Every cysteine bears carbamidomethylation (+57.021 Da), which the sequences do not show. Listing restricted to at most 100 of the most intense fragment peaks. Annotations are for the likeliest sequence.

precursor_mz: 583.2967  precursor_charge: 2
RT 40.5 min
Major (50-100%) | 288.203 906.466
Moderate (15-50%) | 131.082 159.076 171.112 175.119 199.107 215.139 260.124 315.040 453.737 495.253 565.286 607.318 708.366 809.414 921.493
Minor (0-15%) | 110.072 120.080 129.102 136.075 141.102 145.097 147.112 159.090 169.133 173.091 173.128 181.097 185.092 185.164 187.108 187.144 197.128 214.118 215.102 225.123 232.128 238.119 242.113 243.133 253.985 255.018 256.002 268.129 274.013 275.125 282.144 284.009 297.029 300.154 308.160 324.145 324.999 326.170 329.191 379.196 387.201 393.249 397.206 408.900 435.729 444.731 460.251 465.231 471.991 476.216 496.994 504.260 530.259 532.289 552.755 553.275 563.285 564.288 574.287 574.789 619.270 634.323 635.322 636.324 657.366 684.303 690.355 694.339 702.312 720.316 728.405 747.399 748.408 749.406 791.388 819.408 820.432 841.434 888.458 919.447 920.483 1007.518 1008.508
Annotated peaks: {"175.119": "y1 +R", "288.203": "y2 +L", "460.251": "y4 +GD", "607.318": "y5 +F", "708.366": "y6 +T", "809.414": "y7 +T", "906.466": "y8 +P", "453.737": "y8^2", "1007.518": "y9 +T", "504.260": "y9^2", "159.076": "b2 +SA", "260.124": "b3 +T", "690.355": "y6-18", "888.458": "y8-18", "444.731": "y8-18^2", "495.253": "y9-18^2", "242.113": "b3-18", "131.082": "a2", "232.128": "a3", "574.287": "p-18^2", "145.097": "internal AT-28", "171.112": "internal TP-28", "173.091": "internal AT", "181.097": "internal TP-18", "199.107": "internal TP", "282.144": "internal TPT-18", "300.154": "internal TPT", "619.270": "internal PTTFGD", "120.080": "F immonium", "574.789": "p-18^2 isotope"}
Ranking:
  SATPTTFGDLR [99%]
Modifications: none; Formula: C50H80N14O18; Source protein: F-box/WD repeat-containing protein 7 (FBXW7, Q969H0); Position in protein: 203-213

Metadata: The specimen is from Homo sapiens. Fragmentation mode: HCD.